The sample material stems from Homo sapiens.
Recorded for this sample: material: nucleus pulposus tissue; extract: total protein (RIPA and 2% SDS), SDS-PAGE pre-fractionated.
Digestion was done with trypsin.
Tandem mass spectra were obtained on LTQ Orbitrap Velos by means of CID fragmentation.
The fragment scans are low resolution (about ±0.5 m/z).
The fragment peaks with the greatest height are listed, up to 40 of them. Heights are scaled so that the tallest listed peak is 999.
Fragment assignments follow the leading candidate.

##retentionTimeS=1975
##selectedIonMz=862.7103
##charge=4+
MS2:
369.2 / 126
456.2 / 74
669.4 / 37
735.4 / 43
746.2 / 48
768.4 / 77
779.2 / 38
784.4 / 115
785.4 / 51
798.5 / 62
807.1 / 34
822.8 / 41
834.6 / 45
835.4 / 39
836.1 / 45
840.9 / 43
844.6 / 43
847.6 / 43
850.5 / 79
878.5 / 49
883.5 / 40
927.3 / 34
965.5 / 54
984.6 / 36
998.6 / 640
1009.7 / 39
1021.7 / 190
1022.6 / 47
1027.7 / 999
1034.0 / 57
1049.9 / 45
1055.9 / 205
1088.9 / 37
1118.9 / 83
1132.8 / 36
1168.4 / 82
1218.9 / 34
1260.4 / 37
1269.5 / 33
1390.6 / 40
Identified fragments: no assignments
First choice: no peptide assigned
Measured neutral mass: 3446.812 Da